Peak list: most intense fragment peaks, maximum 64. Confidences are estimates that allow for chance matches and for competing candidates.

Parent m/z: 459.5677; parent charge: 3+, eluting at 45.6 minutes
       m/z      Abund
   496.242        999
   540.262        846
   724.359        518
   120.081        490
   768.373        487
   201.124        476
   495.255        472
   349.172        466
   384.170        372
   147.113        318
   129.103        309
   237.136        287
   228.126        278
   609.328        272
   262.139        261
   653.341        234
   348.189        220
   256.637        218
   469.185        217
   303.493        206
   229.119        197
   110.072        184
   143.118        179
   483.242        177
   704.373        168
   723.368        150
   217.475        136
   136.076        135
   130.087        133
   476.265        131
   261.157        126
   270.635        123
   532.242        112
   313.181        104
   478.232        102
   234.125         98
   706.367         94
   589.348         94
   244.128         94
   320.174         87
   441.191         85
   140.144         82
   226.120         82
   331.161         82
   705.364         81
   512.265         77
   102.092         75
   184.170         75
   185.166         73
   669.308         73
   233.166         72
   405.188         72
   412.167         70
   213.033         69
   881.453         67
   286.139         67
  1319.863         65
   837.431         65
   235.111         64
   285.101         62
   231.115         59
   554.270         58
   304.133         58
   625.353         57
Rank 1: VHM[+15.9949]VGIDIFSN[+0.9840]K
Probability: 90%
Mods: oxidation on M3 and deamidation on N11; Formula: C61H97N15O19S; Calculated monoisotopic mass: 1375.6806 Da; Taxon: Drosophila melanogaster; Measured neutral mass: 1375.681 Da; Order not shown by the fragments: V1-H2
Peak labels: 110.072 [H immonium]; 120.081 [F immonium]; 129.103 [y1-H2O]; 130.087 [y1-NH3]; 147.113 [y1]; 201.124 [ID-CO internal]; 229.119 [ID internal]; 237.136 [b2]; 244.128 [y2-H2O]; 262.139 [y2]; 270.635 [b5^2+]; 285.101 [HM[+15.9949] internal]; 286.139 [GID internal]; 304.133 [M[+15.9949]VG internal]; 320.174 [b3-CH4SO]; 331.161 [y3-H2O]; 349.172 [y3]; 384.170 [b3]; 441.191 [HM[+15.9949]VG internal]; 476.265 [b5-CH4SO]; 478.232 [y4-H2O]; 483.242 [b4]; 496.242 [y4]; 512.265 [a5]; 540.262 [b5]; 589.348 [b6-CH4SO]; 609.328 [y5]; 625.353 [a6]; 653.341 [b6]; 704.373 [b7-CH4SO]; 724.359 [y6]; 768.373 [b7]; 837.431 [y7]; 881.453 [b8]

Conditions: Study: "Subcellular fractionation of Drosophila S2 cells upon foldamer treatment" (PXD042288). Biological source: Drosophila melanogaster. Recorded for this sample: material: cultured cells; medium: Schneider's Drosophila medium; time: 48 h. Digestion: trypsin. Fragment spectra were generated by HCD and measured on Q Exactive HF.